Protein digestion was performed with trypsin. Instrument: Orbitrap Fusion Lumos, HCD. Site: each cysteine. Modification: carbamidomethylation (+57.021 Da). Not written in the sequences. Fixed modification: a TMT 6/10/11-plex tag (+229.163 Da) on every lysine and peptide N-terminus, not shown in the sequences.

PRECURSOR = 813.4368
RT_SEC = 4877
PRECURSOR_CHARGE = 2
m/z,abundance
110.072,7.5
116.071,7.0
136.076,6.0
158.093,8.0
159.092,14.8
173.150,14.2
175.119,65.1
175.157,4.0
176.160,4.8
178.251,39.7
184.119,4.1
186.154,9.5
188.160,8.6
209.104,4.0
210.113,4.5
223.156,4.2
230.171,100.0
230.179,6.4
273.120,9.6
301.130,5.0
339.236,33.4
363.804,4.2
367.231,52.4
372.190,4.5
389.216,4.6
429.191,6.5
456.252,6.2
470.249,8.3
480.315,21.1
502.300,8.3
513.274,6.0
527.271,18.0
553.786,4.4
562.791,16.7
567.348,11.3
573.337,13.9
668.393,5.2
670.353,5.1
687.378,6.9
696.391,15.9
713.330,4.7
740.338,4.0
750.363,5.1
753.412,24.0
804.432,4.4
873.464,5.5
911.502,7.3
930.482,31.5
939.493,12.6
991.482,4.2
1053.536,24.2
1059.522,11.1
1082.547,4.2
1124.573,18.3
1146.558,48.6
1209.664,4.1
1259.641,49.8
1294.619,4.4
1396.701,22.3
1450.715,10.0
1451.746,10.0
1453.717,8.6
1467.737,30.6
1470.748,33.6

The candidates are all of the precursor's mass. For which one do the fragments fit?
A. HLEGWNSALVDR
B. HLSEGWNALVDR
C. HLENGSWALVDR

Selected: B, HLSEGWNALVDR. Matches (b and y ions) = 13 for A, 22 for B and 13 for C.

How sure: very high
Assigned peaks: cleaved tag (230.171) | y_1 (175.119) | b_1 (367.231) | y_11 (1259.641) | y_10 (1146.558) | a_1 (339.236) | y_8 (930.482) | b_7 (1053.536) | b_5 (753.412) | b_2 (480.315) | b_8 (1124.573) | b_7^2 (527.271) | b_8^2 (562.791) | b_4 (696.391) | imm W (159.092) | y_5 (573.337) | b_6 (939.493) | b_3 (567.348) | y_9 (1059.522) | b_11 (1451.746) | y_2-17 (273.120) | y_4 (502.300) | b_6^2 (470.249) | y_1-17 (158.093) | imm H (110.072) | a_6 (911.502) | y_6 (687.378) | GWNA internal (429.191) | y_7 (873.464) | a_4 (668.393) | y_6-17 (670.353) | WN internal (301.130) | y_3 (389.216) | y_3-17 (372.190) | precursor-18^2 (804.432) | b_8-18^2 (553.786)